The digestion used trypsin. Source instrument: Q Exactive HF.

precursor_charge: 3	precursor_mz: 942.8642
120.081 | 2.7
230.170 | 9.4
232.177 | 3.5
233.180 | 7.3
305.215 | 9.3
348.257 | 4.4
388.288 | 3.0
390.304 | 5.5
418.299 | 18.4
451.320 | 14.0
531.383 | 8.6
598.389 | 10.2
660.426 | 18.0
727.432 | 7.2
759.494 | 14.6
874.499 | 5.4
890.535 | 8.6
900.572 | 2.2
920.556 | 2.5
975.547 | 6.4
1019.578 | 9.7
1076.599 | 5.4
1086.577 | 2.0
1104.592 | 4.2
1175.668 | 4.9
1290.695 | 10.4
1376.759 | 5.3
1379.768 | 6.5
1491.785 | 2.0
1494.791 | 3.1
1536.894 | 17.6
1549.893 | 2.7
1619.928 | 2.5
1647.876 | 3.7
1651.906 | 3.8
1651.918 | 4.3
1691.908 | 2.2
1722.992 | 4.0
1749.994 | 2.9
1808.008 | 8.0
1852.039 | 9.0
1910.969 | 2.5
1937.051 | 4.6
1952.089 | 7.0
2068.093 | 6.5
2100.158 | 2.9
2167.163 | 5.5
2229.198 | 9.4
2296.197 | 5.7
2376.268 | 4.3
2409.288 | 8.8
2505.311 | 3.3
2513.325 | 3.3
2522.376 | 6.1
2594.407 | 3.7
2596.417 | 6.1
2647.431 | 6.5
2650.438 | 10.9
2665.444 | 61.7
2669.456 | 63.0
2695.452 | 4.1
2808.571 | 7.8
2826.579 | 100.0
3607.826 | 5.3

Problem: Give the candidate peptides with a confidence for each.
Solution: (+304.21)-LLEVMEGVDK(+304.21)ETFEFK(+304.21)
Confidence: confident

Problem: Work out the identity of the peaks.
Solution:
451.32	y1
598.39	y2
727.43	y3
874.50	y4
975.55	y5
1104.59	y6
1536.89	y7
1651.92	y8
1808.01	y10
1937.05	y11
2068.09	y12
2167.16	y13
2296.20	y14
2409.29	y15
418.30	b1
531.38	b2
660.43	b3
759.49	b4
890.54	b5
1019.58	b6
1076.60	b7
1175.67	b8
1290.70	b9
1722.99	b10
1852.04	b11
2100.16	b13
2229.20	b14
2376.27	b15
1086.58	y6-H2O
390.30	a1
2826.58	precursor
120.08	imm F
305.22	whole tag

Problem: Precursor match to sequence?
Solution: Calculation gives m/z 942.8642, hence an error of 0.0 ppm.

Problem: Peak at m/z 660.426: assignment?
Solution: m/z 660.426 is identified as b3, representing the first 3 residues (LLE), charge 1+.